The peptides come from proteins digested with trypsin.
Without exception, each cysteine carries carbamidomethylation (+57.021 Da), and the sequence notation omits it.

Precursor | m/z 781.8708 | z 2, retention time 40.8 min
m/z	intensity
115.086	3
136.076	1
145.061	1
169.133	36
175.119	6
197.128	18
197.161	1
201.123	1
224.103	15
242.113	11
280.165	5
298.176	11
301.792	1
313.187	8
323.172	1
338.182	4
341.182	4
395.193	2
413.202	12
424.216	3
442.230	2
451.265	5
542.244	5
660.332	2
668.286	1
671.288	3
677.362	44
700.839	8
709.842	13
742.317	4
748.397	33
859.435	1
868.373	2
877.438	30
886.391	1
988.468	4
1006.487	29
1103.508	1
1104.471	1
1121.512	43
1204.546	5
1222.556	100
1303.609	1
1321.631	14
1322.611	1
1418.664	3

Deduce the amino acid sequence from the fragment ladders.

The uncharged mass of the precursor at m/z 781.8708 (2+) is 1561.727 Da.

y ladder, read from the C-terminal end, beginning with water plus a proton (19.018):
y1 175.119: +156.101 = R
y2 338.182: +163.063 = Y
y3 451.265: +113.083 = L/I
y5 677.362: +226.097 = a gap, perhaps E + P
y6 748.397: +71.035 = A
y7 877.438: +129.041 = E
y8 1006.487: +129.049 = E
y9 1121.512: +115.025 = D
y10 1222.556: +101.044 = T
y11 1321.631: +99.075 = V
Difference between MH+ and the last y ion: 241.10 = a stretch of undetermined residues

b ladder, read from the N-terminal end, beginning with a proton (1.007):
b2 145.061: +144.054 = a gap, perhaps G + S
b3 242.113: +97.052 = P
b4 341.182: +99.069 = V
b5 442.230: +101.048 = T

Putting the steps together: {144.054}PVTDEEA{226.097}LYR. This is not a full sequence. Each L may be isoleucine.

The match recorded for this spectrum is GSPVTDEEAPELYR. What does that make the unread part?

GS weighs 144.053, for the gap of 144.054.
PE weighs 226.095, for the gap of 226.097.
Its calculated mass is 1561.726 Da, and the precursor gives 1561.727.

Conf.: near certain
Peaks accounted for:
136.08 Y immonium
145.06 b2
169.13 PV-CO internal
175.12 y1
197.13 PV internal
201.12 VT internal
224.10 b3-H2O
242.11 b3
280.17 PVT-H2O internal
298.18 PVT internal
313.19 a4
323.17 b4-H2O
338.18 y2
341.18 b4
413.20 PVTD internal
424.22 b5-H2O
442.23 b5
451.27 y3
542.24 PVTDE internal
660.33 y5-NH3
668.29 b7-H2O
671.29 PVTDEE internal
677.36 y5
700.84 y12-H2O++
709.84 y12++
748.40 y6
859.44 y7-H2O
868.37 b9-H2O
877.44 y7
988.47 y8-H2O
1006.49 y8
1103.51 y9-H2O
1121.51 y9
1204.55 y10-H2O
1222.56 y10
1303.61 y11-H2O
1321.63 y11